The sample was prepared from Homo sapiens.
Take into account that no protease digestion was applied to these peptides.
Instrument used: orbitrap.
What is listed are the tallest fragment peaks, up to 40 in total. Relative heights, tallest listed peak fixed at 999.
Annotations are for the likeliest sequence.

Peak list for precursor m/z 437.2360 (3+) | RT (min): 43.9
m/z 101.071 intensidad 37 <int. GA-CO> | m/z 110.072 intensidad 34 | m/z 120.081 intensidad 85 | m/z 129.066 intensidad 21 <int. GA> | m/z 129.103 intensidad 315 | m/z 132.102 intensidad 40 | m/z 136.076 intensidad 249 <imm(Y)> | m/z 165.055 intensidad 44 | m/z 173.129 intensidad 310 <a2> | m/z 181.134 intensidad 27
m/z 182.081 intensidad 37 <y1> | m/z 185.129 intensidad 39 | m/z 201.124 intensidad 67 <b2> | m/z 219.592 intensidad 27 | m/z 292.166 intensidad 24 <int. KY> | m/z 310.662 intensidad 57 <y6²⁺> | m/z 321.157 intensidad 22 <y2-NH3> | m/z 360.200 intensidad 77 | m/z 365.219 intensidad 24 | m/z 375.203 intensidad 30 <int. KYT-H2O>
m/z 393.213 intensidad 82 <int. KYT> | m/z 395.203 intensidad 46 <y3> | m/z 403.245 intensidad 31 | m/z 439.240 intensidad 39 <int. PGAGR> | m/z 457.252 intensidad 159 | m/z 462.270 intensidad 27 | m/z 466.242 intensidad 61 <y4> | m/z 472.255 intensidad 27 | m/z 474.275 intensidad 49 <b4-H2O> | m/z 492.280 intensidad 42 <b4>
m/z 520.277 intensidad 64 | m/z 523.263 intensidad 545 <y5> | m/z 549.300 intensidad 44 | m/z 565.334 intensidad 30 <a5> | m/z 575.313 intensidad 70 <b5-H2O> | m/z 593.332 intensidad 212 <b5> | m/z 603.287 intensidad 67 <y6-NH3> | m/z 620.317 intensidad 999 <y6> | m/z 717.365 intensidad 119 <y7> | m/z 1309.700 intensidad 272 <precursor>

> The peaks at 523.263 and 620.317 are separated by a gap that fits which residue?
Difference 97.054, in line with proline (P) (residue mass 97.053).

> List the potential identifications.
TVKYTPPGAGRY
Match confidence: high

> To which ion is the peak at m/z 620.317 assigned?
m/z 620.317 = y6; the last 6 residues (PGAGRY), charge 1+.

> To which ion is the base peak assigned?
That peak, m/z 620.317, is y6: the last 6 residues (PGAGRY), charge 1+.